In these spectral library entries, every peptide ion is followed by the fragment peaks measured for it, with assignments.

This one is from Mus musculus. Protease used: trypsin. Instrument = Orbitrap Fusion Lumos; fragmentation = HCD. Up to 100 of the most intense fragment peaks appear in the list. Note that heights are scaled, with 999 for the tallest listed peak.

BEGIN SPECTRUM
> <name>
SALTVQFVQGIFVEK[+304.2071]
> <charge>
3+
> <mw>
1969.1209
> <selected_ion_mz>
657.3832
> 101.07 48 <Q immonium>;
> 102.06 26 <E immonium>;
> 102.66 22;
> 104.11 41;
> 110.07 48;
> 110.17 22;
> 120.08 590 <F immonium>;
> 122.27 22;
> 136.08 51;
> 143.12 55;
> 147.13 27;
> 150.14 26;
> 158.96 58;
> 159.08 114 <b2>;
> 170.38 31;
> 178.05 41;
> 178.25 196;
> 178.26 501;
> 183.11 41 <internal-TV-H2O>;
> 197.13 64 <internal-LT-H2O>;
> 201.12 112 <internal-TV>;
> 215.14 38 <internal-LT>;
> 219.15 226 <internal-FV-CO>;
> 227.14 60;
> 228.13 105 <internal-VQ>;
> 229.12 45 <internal-VE>;
> 230.08 41;
> 230.17 131;
> 233.17 39;
> 247.14 92 <internal-FV>;
> 253.19 35;
> 254.15 38 <b3-H2O>;
> 271.18 40;
> 272.16 106 <b3>;
> 276.13 51 <internal-QF>;
> 278.18 38;
> 281.68 51 <y2-H2O^2>;
> 299.17 103 <internal-QGI>;
> 305.22 121 <cleaved tag>;
> 323.23 65;
> 329.18 41 <internal-TVQ>;
> 331.12 45;
> 340.22 68 <y3^2>;
> 348.26 75;
> 351.91 37;
> 355.20 227 <b4-H2O>;
> 373.21 57 <b4>;
> 375.20 101 <internal-VQF>;
> 388.29 71;
> 441.30 52;
> 442.27 59 <internal-LTVQ>;
> 451.32 622 <y1>;
> 454.27 105 <b5-H2O>;
> 456.76 70;
> 500.59 42;
> 562.35 149 <y2-H2O>;
> 568.08 44;
> 579.36 45;
> 580.36 999 <y2>;
> 582.33 48 <b6-H2O>;
> 588.40 159;
> 598.39 64;
> 600.33 54 <b6>;
> 607.81 47;
> 678.43 52;
> 679.43 457 <y3>;
> 701.49 102;
> 729.40 60 <b7-H2O>;
> 747.41 61 <b7>;
> 826.50 349 <y4>;
> 828.30 43;
> 846.48 75 <b8>;
> 900.39 37;
> 901.40 120;
> 996.61 73 <y6>;
> 1013.54 73 <b10-H2O>;
> 1031.56 145 <b10>;
> 1045.56 60;
> 1247.46 46;
> 1252.77 44;
> 1495.76 41;
> 1634.78 40;
> 1799.65 41;
> 1872.29 42
END SPECTRUM
How sure: near certain

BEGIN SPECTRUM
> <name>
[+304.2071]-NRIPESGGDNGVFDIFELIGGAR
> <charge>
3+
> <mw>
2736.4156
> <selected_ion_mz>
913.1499
> 100.97 30;
> 101.45 35;
> 104.11 52;
> 106.43 35;
> 107.97 44;
> 115.73 35;
> 116.12 33;
> 118.18 35;
> 120.08 79 <F immonium>;
> 147.70 45;
> 150.20 41;
> 150.56 43;
> 158.96 160;
> 170.85 46;
> 175.12 68 <y1>;
> 178.26 999;
> 184.07 88;
> 189.00 50;
> 230.17 98;
> 236.27 53;
> 288.18 51 <b2^2>;
> 330.68 53;
> 342.70 60;
> 343.17 60 <y4-NH3>;
> 344.73 58 <b3^2>;
> 348.26 76;
> 360.20 68 <y4>;
> 457.77 61 <b5^2>;
> 466.66 53;
> 473.28 63;
> 586.37 126 <y6>;
> 615.82 155 <b9^2>;
> 671.42 77 <b3-NH3>;
> 672.85 112 <b10^2>;
> 701.36 311 <b11^2>;
> 715.41 86 <y7>;
> 736.89 110;
> 750.89 187 <b12^2>;
> 824.42 81 <b13^2>;
> 858.96 84;
> 862.48 223 <y8>;
> 881.94 350 <b14^2>;
> 907.14 71 <p-H2O^3>;
> 975.56 311 <y9>;
> 1076.54 95 <b17^2>;
> 1090.60 165 <y10>;
> 1141.81 61;
> 1237.66 223 <y11>;
> 1282.65 78;
> 1289.65 71;
> 1290.65 134;
> 1291.66 260;
> 1740.60 67;
> 1908.00 68
END SPECTRUM
How sure: near certain

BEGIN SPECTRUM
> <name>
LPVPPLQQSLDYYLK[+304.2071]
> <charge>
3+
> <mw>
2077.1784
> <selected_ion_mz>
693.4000
> 101.07 25 <Q immonium>;
> 110.07 326;
> 119.05 49;
> 136.08 999 <Y immonium>;
> 136.08 31;
> 167.09 102;
> 173.13 26;
> 178.06 23;
> 178.26 51;
> 178.27 52;
> 183.15 38 <a2>;
> 195.09 126;
> 211.14 107 <b2>;
> 212.11 29;
> 229.12 32 <internal-LD>;
> 230.17 90;
> 233.18 27;
> 249.16 56;
> 251.10 71;
> 266.12 23;
> 269.14 32;
> 282.71 24 <y2^2>;
> 299.14 58;
> 305.14 27;
> 305.21 106 <cleaved tag>;
> 308.20 51 <internal-PPL>;
> 310.21 78 <b3>;
> 316.15 37 <internal-SLD>;
> 323.15 62;
> 351.21 48;
> 379.21 50;
> 380.17 29;
> 388.29 59;
> 404.28 65;
> 407.26 26 <b4>;
> 436.23 25;
> 436.26 77 <internal-PPLQ>;
> 450.32 84;
> 451.32 932 <y1>;
> 452.19 26;
> 453.26 35;
> 471.77 36;
> 474.17 26;
> 509.21 38;
> 521.35 149;
> 533.32 26;
> 534.33 31;
> 535.80 64;
> 536.31 112;
> 549.80 54;
> 550.30 102;
> 563.40 37;
> 564.29 29;
> 564.32 46 <internal-PPLQQ>;
> 564.40 652 <y2>;
> 569.81 23;
> 578.31 96;
> 578.81 178;
> 580.25 26;
> 586.83 58;
> 587.33 174;
> 608.37 31;
> 617.40 90 <b6>;
> 628.85 79;
> 633.34 50;
> 642.34 25;
> 642.84 117;
> 651.35 30 <internal-PPLQQS>;
> 665.34 53;
> 675.32 32;
> 675.39 30;
> 719.39 117;
> 720.39 151;
> 727.47 190 <y3>;
> 745.46 108 <b7>;
> 764.43 24;
> 832.47 36;
> 833.48 73;
> 861.45 23;
> 862.44 27;
> 873.52 77 <b8>;
> 879.46 454;
> 890.53 48 <y4>;
> 903.51 31;
> 904.52 92;
> 905.52 94;
> 942.54 50 <b9-H2O>;
> 960.54 141;
> 961.54 232;
> 962.54 248;
> 1005.56 46 <y5>;
> 1014.52 31;
> 1029.61 24;
> 1042.52 49;
> 1073.63 28 <b10>;
> 1124.54 24;
> 1155.61 32;
> 1188.66 313 <b11>;
> 1323.73 31 <a12>;
> 1351.73 71 <b12>
END SPECTRUM
How sure: near certain

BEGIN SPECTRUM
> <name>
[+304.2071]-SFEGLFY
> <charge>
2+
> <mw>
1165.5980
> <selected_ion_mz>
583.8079
> 102.05 32 <E immonium>;
> 110.07 67;
> 120.08 999 <F immonium>;
> 120.77 18;
> 136.08 134 <Y immonium>;
> 142.57 24;
> 143.12 22;
> 149.64 22;
> 158.96 56;
> 165.05 60;
> 171.71 21;
> 178.25 65;
> 178.26 156;
> 181.94 22;
> 182.08 166 <y1>;
> 185.38 21;
> 195.25 21;
> 210.03 24;
> 210.12 21;
> 213.09 171;
> 230.17 60;
> 273.12 29;
> 305.21 49 <cleaved tag>;
> 312.16 64;
> 329.15 175 <y2>;
> 386.02 26;
> 392.25 94 <b1>;
> 413.20 39;
> 451.32 64;
> 460.75 35;
> 489.34 34;
> 539.31 140 <b2>;
> 544.14 24;
> 552.07 26;
> 640.36 34 <a3>;
> 646.43 42;
> 668.36 166 <b3>;
> 700.57 25;
> 725.38 814 <b4>;
> 810.47 284 <a5>;
> 838.46 354 <b5>;
> 864.08 29;
> 966.17 26;
> 1039.29 26;
> 1040.56 30
END SPECTRUM
How sure: near certain